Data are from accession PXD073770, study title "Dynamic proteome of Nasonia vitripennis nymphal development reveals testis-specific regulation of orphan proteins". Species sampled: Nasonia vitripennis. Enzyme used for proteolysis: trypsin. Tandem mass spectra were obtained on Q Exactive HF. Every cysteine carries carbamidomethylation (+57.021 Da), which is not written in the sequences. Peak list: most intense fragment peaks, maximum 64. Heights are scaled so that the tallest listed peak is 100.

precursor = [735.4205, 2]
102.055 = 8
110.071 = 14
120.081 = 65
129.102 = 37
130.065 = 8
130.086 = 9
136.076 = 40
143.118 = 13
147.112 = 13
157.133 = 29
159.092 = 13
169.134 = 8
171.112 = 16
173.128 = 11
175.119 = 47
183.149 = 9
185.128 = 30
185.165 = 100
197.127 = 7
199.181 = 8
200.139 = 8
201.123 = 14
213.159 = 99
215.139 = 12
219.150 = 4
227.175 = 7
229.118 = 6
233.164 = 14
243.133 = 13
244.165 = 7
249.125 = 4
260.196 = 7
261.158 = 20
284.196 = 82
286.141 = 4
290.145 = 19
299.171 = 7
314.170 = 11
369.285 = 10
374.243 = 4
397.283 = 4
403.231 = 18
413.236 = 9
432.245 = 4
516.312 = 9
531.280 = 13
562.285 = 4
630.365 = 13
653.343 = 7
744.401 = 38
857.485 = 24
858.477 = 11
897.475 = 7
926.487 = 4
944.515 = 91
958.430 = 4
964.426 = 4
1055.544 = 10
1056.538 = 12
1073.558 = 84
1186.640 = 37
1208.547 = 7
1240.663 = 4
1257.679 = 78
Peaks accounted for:
175.119  y1 +R
290.145  y2 +D
403.231  y3 +I
516.312  y4 +L
630.365  y5 +N
744.401  y6 +N
857.485  y7 +L
944.515  y8 +S
1073.558  y9 +E
1186.640  y10 +L
1257.679  y11 +A
213.159  b2 +LV
284.196  b3 +A
397.283  b4 +L
1055.544  y9-H2O
1056.538  y9-NH3
1240.663  y11-NH3
185.165  a2
369.285  a4
143.118  int(VA-CO)
157.133  int(AL-CO)
171.112  int(VA)
173.128  int(SL-CO)
185.128  int(AL)
199.181  int(LI-CO)
201.123  int(SL)
215.139  int(LE-CO)
227.175  int(LI)
229.118  int(ID)
243.133  int(LE)
314.170  int(ALE)
413.236  int(VALE)
102.055  imm. E
Candidate sequences: {"LVALESLNNLIDR": 0.99}
Modified residues: none; Chemical formula: C64H112N18O21; Calculated mass: 1468.8249 Da; Error: +1.0 ppm; Cleavages seen: 11 of 12; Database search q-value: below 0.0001; Order not shown by the fragments: L1-V2